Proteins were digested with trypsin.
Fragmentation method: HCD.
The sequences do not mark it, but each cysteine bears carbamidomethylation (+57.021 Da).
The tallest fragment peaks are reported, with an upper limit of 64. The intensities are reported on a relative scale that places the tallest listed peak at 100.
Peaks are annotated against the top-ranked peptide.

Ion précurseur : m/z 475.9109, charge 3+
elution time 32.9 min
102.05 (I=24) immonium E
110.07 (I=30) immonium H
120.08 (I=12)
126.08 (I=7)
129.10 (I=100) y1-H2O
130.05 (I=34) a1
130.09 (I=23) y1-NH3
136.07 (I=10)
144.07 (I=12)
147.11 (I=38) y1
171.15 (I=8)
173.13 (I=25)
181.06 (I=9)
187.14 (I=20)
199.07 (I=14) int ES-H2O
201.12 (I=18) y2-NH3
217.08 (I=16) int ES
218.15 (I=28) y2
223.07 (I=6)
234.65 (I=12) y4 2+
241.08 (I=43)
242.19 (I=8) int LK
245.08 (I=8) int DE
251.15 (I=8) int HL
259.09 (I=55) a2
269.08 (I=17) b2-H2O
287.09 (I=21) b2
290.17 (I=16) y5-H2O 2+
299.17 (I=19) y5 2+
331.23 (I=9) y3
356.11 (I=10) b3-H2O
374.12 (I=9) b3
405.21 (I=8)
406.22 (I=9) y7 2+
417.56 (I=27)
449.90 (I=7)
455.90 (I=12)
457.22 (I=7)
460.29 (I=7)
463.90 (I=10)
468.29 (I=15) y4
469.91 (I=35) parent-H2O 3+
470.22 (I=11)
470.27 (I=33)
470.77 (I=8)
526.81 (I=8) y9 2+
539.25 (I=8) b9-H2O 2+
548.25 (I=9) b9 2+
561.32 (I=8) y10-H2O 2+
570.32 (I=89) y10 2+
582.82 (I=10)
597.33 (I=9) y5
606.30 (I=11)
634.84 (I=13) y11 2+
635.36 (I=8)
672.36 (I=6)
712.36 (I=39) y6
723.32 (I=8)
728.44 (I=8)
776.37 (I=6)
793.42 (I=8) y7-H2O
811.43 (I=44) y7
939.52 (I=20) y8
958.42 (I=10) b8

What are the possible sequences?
{"[Acetyl]-DESLKVDEHLAK": 0.99}